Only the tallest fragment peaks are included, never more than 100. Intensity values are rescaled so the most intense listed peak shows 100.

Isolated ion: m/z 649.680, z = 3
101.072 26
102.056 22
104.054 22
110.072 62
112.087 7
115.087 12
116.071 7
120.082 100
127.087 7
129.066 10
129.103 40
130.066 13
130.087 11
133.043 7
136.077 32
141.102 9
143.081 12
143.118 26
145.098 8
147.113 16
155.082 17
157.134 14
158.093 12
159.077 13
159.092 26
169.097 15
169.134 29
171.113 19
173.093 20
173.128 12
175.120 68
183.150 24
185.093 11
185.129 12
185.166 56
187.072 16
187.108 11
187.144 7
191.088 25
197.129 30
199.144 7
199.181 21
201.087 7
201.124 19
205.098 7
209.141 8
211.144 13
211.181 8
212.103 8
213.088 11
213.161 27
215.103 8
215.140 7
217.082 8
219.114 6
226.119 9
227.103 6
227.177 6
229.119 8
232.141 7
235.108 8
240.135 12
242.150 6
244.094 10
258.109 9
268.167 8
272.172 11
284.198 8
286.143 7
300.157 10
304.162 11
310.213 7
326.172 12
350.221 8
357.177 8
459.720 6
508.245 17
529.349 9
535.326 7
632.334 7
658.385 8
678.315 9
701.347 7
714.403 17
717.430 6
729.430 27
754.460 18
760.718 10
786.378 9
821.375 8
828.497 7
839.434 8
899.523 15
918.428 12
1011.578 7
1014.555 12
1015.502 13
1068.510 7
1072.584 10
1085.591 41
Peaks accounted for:
  175.120 y_1
  272.172 y_2
  821.375 y_7
  918.428 y_8
  459.720 y_8++
  508.245 y_9++
  171.113 b_2
  268.167 b_3
  158.093 y_1-NH3
  143.118 a_2
  112.087 Imm-R-NH3
  120.082 Imm-F
  133.043 Imm-C(cam)
Sequence: GLPPNLLNIPPGC[Carbamidomethyl]AFNPR
ID confidence: strong, 90%
Modifications: carbamidomethylation on C13; Formula: C88H139N25O23S; Theoretical neutral mass: 1946.0196 Da; Intensity explained: 20%; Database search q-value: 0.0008; From protein: Oligopeptide transport ATP-binding protein OppD (oppD5, A0ABY3YYY8); Organism: Streptomyces rimosus

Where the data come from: Species sampled: Streptomyces rimosus subsp. rimosus. Enzyme used for proteolysis: trypsin. The spectra were recorded on Q Exactive HF. Note that fragments of known charge are reported as if singly charged.